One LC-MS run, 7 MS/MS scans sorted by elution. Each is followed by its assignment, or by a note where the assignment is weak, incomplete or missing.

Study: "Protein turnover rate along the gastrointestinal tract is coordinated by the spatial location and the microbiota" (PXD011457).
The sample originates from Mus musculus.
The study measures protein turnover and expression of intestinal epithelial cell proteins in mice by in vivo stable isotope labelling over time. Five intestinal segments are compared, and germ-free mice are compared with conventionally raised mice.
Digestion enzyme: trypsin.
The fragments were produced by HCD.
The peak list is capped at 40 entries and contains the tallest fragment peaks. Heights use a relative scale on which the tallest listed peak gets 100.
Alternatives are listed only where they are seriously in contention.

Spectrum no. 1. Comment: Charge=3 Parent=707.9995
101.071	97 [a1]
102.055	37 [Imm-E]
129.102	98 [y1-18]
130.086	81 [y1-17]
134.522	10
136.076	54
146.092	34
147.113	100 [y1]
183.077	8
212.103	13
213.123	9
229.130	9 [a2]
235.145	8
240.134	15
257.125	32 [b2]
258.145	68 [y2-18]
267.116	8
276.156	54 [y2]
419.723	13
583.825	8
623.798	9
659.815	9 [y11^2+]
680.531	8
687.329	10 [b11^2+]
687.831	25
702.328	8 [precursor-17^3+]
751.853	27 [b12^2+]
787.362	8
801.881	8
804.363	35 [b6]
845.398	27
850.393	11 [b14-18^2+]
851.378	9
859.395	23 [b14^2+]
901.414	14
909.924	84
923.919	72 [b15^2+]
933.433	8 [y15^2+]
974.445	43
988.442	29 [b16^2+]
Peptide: [Carbamidomethyl]-AQFERDLQGRDEQSEEK
Chance of being right: 40%

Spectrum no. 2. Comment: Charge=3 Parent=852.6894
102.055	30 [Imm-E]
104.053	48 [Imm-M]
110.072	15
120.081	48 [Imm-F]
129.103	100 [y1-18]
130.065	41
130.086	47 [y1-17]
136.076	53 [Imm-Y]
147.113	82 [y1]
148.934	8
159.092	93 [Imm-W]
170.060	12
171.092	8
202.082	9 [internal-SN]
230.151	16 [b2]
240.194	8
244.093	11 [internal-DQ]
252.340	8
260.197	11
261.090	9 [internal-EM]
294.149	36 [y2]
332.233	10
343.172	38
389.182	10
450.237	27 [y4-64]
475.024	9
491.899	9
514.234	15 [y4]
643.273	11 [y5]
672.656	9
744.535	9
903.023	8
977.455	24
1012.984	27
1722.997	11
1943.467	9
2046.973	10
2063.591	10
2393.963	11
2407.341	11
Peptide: TKDQNGTWEMESNENFEGYM[Oxidation]K at M+2
Chance of being right: 80%
Other candidates: TKDQN[Deamidated]GTWEMESNENFEGYM[Oxidation]K at M+1, 5%
A deamidated peptide is hard to tell from a heavier isotope of the unmodified one.

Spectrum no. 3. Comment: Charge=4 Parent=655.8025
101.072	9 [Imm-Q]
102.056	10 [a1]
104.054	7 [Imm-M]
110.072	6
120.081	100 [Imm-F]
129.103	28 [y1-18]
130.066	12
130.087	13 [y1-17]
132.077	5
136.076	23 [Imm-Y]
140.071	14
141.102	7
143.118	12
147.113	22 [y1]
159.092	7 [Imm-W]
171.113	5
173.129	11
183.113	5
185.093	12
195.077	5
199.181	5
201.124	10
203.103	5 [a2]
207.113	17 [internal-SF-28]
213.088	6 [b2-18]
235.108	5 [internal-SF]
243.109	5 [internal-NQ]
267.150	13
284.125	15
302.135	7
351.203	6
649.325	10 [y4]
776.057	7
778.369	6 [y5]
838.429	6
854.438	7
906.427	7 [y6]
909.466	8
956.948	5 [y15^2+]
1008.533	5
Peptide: ETSFNQAYGRDLMEAQEWC[Carbamidomethyl]RK at M+1
Chance of being right: 85%
Molecular formula: C111H167N33O37S2 | Theoretical neutral mass: 2618.1642 Da

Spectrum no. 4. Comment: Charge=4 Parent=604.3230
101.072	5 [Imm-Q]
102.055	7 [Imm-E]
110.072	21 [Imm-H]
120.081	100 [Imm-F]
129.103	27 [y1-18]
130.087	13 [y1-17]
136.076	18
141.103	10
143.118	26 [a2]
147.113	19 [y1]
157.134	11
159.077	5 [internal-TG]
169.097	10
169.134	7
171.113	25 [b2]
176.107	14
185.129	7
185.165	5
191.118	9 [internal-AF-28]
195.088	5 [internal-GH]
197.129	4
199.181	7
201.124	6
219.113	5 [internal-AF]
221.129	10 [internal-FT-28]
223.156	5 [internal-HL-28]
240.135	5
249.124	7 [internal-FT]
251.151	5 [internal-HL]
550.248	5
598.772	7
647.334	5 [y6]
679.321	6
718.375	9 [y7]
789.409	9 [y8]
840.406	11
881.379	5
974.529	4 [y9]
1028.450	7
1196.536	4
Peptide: VAFTGSTEVGHLIQK[Carbamidomethyl]AAGESNLK
Chance of being right: 35%

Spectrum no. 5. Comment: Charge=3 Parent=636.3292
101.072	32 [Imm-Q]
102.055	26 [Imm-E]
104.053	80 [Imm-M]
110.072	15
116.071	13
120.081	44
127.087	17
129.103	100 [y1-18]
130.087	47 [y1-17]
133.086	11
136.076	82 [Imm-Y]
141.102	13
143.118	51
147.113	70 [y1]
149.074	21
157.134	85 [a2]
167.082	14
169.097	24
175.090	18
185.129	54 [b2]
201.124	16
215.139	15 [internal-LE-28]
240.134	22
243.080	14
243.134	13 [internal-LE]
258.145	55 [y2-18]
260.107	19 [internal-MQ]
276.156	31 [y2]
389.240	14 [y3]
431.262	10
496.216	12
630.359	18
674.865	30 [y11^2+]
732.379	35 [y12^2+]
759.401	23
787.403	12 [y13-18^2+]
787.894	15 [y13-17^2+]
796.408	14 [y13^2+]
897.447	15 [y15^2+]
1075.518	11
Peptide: LAMQN[Deamidated]LNDRLANYLEK
Chance of being right: 90%
Molecular formula: C82H135N23O27S | Theoretical neutral mass: 1905.9618 Da

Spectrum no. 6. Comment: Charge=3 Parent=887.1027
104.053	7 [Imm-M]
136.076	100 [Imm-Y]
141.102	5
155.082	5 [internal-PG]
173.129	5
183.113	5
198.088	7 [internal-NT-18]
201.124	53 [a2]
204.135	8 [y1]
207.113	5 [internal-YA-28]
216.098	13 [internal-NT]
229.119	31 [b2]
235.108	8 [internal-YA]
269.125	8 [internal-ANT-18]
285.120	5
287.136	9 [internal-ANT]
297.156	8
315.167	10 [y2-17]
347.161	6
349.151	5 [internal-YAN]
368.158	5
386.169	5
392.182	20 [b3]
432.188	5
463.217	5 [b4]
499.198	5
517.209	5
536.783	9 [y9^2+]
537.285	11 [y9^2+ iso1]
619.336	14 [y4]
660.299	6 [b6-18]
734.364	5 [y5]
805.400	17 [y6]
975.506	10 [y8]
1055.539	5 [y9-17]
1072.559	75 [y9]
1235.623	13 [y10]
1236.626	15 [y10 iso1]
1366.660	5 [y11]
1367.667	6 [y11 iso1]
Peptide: DLYANTVLSGGTTMYPGIADRMQK[Carbamidomethyl]
Chance of being right: 30%

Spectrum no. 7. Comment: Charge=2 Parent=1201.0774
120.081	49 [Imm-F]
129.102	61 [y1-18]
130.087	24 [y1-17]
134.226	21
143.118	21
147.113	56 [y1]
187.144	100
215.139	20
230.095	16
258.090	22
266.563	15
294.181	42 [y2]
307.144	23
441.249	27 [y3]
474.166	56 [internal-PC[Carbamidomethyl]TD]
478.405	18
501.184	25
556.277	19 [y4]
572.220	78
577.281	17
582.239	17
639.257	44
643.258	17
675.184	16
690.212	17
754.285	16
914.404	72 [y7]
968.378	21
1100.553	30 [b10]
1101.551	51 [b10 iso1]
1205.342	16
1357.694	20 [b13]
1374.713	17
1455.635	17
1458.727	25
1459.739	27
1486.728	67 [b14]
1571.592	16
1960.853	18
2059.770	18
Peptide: SAARLIQNMDASVEPC[Carbamidomethyl]TDFFK at M+1
Chance of being right: 90%
Molecular formula: C103H162N28O34S2 | Theoretical neutral mass: 2399.1250 Da